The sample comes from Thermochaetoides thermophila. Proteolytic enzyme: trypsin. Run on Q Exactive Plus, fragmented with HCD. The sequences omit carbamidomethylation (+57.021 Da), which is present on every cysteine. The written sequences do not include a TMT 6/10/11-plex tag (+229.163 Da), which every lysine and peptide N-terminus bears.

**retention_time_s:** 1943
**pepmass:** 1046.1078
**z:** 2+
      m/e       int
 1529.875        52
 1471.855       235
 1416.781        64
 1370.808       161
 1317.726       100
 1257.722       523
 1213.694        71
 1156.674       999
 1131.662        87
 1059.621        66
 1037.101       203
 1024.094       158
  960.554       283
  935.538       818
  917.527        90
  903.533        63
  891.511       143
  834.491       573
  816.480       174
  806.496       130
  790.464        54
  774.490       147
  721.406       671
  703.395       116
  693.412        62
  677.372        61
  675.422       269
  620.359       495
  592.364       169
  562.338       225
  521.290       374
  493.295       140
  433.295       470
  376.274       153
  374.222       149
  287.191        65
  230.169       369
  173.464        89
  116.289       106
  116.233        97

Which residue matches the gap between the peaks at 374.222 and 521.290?
The spacing comes out at 147.068. That corresponds to phenylalanine (F), residue mass 147.068.

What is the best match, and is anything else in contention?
{"GSFVTITPVGEVLEGK": 0.99}

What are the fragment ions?
230.169 = whole tag; 287.191 = b1; 374.222 = b2; 376.274 = y1; 433.295 = y2; 493.295 = a3; 521.290 = b3; 562.338 = y3; 592.364 = a4; 620.359 = b4; 675.422 = y4; 693.412 = a5; 703.395 = b5-H2O; 721.406 = b5; 774.490 = y5; 806.496 = a6; 816.480 = b6-H2O; 834.491 = b6; 903.533 = y6; 917.527 = b7-H2O; 935.538 = b7; 960.554 = y7; 1037.101 = parent-H2O++; 1059.621 = y8; 1131.662 = b9; 1156.674 = y9; 1257.722 = y10; 1317.726 = b11; 1370.808 = y11; 1416.781 = b12; 1471.855 = y12; 1529.875 = b13

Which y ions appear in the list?
y1, y2, y3, y4, y5, y6, y7, y8, y9, y10, y11 and y12.